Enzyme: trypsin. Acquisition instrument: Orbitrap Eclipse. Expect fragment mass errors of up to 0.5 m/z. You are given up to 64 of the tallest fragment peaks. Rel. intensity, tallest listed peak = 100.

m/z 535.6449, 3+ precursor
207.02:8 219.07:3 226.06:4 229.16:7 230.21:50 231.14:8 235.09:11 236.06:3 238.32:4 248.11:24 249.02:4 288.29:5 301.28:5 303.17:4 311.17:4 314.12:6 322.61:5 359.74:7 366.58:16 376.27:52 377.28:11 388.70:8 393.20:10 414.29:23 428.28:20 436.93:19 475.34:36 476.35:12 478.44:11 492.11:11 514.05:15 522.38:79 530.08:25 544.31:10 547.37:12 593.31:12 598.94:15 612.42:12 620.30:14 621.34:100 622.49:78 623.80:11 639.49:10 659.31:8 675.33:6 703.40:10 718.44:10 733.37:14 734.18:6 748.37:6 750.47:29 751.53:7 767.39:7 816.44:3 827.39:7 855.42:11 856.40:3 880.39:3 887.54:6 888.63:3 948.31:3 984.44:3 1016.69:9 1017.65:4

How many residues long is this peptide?
Peptide length = 9 residues.

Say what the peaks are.
y1 +K[TMT6plex] 376.27, y2 +V 475.34, y2 2+ 238.32, y4 +QF 750.47, y5 +H 887.54, y6 +P 984.44, b1 +[TMT6plex]-Y 393.20, b2 +E 522.38, b3 +V 621.34, b4 +P 718.44, b4 2+ 359.74, b5 +H 855.42, b5 2+ 428.28, a3 593.31, y1 isotope 377.28, y2 isotope 476.35, y4 isotope 751.53, b5 isotope 856.40, y5 isotope 888.63

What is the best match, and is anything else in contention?
[TMT6plex]-YEVPHQFVK[TMT6plex] (99%)

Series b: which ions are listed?
b1, b2, b3, b4 and b5.